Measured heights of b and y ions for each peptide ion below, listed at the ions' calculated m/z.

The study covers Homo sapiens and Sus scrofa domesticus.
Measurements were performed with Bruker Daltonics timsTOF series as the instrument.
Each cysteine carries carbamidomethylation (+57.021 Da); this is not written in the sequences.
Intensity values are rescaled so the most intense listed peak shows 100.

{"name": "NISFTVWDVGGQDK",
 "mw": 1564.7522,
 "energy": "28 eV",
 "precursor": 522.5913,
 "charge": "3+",
 "x": [224.114, 315.166, 462.235, 504.241, 563.282, 603.310, 662.351, 718.337, 904.416, 1003.484],
 "intensity": [46, 32, 37, 87, 27, 100, 34, 25, 29, 41],
 "ion": ["y4^2+", "b3", "b4", "y5", "b5", "y6", "b6", "y7", "y8", "y9"]}

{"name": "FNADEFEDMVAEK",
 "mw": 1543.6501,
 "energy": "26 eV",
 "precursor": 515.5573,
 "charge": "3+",
 "x": [262.119, 276.155, 346.668, 347.193, 411.189, 446.261, 448.183, 577.225, 577.301, 692.328, 724.294, 821.371],
 "intensity": [67, 100, 8, 95, 46, 77, 68, 76, 58, 81, 47, 57],
 "ion": ["b2", "y2", "y6^2+", "y3", "y7^2+", "y4", "b4", "b5", "y5", "y6", "b6", "y7"]}

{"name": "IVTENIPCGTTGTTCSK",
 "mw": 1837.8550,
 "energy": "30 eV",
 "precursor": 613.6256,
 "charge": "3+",
 "x": [314.207, 394.175, 443.250, 495.223, 557.293, 585.250, 596.271, 653.292, 670.377, 754.340, 767.430, 855.388, 912.409, 927.460, 1072.440, 1169.493],
 "intensity": [34, 35, 42, 24, 43, 100, 56, 28, 55, 36, 44, 7, 33, 33, 20, 21],
 "ion": ["b3", "y3", "b4", "y4", "b5", "y11^2+", "y5", "y6", "b6", "y7", "b7", "y8", "y9", "b8", "y10", "y11"]}

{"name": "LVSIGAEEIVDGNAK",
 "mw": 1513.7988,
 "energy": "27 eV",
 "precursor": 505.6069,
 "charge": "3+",
 "x": [218.150, 300.192, 389.214, 504.241, 541.334, 603.310, 608.314, 670.377, 716.394, 799.420, 845.436, 912.504, 974.479, 1045.516, 1102.537],
 "intensity": [50, 40, 72, 77, 45, 59, 48, 8, 61, 8, 100, 58, 51, 29, 26],
 "ion": ["y2", "b3", "y4", "y5", "b6", "y6", "y12^2+", "b7", "y7", "b8", "y8", "b9", "y9", "y10", "y11"]}